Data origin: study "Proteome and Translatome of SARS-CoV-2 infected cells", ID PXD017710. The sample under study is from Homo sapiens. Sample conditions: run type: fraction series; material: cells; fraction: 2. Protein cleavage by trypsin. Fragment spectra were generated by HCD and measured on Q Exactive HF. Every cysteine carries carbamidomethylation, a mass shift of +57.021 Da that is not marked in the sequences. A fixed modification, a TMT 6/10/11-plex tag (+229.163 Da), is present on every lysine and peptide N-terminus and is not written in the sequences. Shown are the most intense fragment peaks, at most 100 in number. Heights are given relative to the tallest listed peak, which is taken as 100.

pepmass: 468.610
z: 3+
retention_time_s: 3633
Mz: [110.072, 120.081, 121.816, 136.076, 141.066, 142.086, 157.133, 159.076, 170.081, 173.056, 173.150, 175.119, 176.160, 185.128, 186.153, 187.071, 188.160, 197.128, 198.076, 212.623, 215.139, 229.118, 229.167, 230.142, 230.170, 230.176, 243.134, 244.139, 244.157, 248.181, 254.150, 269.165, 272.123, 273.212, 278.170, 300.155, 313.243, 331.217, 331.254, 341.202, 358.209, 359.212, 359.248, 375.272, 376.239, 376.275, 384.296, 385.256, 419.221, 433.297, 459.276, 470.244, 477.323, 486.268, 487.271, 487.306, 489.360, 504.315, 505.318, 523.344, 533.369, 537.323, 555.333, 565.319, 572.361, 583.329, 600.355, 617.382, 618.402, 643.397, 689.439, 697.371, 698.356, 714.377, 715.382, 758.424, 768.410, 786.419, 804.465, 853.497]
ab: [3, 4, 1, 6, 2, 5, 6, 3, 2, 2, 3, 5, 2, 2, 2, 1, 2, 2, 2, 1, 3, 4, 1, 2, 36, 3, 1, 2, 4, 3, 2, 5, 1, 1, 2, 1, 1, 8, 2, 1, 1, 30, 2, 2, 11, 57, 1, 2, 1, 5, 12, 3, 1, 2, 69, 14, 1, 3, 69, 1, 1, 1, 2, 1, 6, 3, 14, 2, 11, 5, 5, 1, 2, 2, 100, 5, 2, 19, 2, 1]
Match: EQLDALEK
Probability: 0.99
Theoretical neutral mass: 1402.8073 Da; Explained intensity: 81%; Cleavages seen: 7 of 7; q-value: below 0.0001; Protein match: Intersectin-2 (ITSN2, Q9NZM3)
Fragment ions: 157.133 [int. AL-CO], 159.076 [int. DA-CO], 185.128 [int. AL], 187.071 [int. DA], 215.139 [int. LE-CO], 229.118 [int. LD], 230.170 [tag ion], 243.134 [int. LE], 244.157 [y2-H2O(2+)], 300.155 [int. LDA], 331.217 [a1], 359.212 [b1], 359.248 [y1-NH3], 376.275 [y1], 459.276 [y6(2+)], 470.244 [b2-NH3], 487.271 [b2], 487.306 [y2-H2O], 505.318 [y2], 572.361 [a3], 583.329 [b3-NH3], 600.355 [b3], 618.402 [y3], 689.439 [y4], 697.371 [b4-H2O], 698.356 [b4-NH3], 715.382 [b4], 758.424 [a5], 768.410 [b5-H2O], 786.419 [b5], 804.465 [y5]